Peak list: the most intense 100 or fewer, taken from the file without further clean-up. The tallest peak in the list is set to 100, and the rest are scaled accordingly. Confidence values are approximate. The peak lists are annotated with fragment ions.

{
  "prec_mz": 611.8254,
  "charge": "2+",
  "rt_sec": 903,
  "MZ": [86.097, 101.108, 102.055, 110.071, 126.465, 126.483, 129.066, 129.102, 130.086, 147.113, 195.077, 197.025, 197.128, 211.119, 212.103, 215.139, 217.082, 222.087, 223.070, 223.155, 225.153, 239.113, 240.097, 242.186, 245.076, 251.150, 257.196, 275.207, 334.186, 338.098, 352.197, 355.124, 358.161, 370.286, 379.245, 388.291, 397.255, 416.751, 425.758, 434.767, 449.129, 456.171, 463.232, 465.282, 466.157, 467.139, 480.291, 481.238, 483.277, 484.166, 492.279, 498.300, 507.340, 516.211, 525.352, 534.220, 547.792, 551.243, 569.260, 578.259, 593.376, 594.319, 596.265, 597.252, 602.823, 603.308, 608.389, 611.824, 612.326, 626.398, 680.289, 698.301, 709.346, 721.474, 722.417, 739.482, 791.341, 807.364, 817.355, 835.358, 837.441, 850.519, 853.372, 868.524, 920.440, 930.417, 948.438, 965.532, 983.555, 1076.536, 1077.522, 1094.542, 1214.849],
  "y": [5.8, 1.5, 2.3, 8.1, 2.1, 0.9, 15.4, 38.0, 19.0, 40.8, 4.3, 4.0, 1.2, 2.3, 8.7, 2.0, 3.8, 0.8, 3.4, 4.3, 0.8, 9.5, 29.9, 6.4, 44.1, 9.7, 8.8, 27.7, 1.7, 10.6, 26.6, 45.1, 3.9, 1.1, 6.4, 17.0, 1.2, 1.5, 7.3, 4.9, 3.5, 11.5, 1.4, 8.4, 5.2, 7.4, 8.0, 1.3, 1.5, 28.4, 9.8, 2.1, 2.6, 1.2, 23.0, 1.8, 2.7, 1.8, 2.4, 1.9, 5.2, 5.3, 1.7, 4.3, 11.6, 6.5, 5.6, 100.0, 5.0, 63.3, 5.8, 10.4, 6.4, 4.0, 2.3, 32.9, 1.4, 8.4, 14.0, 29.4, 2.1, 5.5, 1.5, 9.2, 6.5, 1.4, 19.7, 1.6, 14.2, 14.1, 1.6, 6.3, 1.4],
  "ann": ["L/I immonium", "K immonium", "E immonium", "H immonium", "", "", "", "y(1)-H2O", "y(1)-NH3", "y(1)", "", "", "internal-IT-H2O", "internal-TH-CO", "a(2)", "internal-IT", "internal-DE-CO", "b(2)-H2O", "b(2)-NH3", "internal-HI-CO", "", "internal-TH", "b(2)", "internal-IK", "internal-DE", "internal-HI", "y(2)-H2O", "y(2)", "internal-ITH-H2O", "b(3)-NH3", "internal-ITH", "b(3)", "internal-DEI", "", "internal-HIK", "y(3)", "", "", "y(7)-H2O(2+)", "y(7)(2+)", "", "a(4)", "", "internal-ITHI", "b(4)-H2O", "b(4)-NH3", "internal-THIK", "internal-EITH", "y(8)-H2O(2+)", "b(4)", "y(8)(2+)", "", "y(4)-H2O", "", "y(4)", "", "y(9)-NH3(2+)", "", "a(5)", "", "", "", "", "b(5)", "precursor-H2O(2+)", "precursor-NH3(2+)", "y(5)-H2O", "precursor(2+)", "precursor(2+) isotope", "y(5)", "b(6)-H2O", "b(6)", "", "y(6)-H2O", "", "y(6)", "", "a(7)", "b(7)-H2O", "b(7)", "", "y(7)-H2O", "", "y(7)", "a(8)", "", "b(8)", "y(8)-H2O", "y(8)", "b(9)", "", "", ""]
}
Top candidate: [Gln->pyro-Glu]-QQDEITHIKK (confident, 99%)
PTMs: cyclisation to pyroglutamate on the N-terminus; Formula: C53H87N15O18; Calculated monoisotopic mass: 1221.6354 Da; Error: +0.7 ppm; Backbone bonds with an ion: 8 of 9; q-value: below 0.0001; Organism: Sordaria macrospora; Order not shown by the fragments: Q1-Q2

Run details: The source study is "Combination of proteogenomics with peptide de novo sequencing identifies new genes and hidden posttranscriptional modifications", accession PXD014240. Biological source: Sordaria macrospora. Conditions of this sample: strain: R19027 (wild type); genotype: wild type; genome: PRJNA391581; material: mycelium; time: 7 days; medium: BMM liquid medium; method: trypsin digestion, pH 8. Peptides were generated by digestion with trypsin.